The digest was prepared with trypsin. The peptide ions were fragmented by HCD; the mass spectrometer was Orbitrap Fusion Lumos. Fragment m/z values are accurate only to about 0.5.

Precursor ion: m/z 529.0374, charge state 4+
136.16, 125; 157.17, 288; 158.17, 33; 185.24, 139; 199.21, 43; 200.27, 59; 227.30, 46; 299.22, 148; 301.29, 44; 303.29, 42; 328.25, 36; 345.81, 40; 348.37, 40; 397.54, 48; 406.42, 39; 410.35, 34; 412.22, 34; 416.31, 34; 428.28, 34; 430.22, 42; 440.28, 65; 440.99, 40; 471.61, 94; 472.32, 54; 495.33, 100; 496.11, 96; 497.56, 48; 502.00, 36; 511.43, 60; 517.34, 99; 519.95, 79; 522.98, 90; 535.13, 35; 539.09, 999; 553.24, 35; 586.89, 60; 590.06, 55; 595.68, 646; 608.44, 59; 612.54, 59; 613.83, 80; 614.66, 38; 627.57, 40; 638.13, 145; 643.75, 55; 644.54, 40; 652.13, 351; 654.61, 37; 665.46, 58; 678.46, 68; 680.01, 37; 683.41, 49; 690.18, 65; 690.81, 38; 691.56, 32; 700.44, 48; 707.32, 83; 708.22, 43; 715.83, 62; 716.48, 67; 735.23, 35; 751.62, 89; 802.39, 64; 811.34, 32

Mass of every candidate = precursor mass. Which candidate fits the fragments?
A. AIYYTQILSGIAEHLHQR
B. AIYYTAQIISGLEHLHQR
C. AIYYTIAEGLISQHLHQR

Choice B (AIYYTAQIISGLEHLHQR). The number of matched b and y ions is 15 for A, 22 for B and 13 for C.

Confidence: high, 99%
Fragment ions:
303.29	y(2)
440.28	y(3)
553.24	y(4)
495.33	y(8)²⁺
539.09	y(9)²⁺
595.68	y(10)²⁺
652.13	y(11)²⁺
751.62	y(13)²⁺
185.24	b(2)
348.37	b(3)
511.43	b(4)
683.41	b(6)
811.34	b(7)
157.17	a(2) or y(1)-H2O
136.16	Y immonium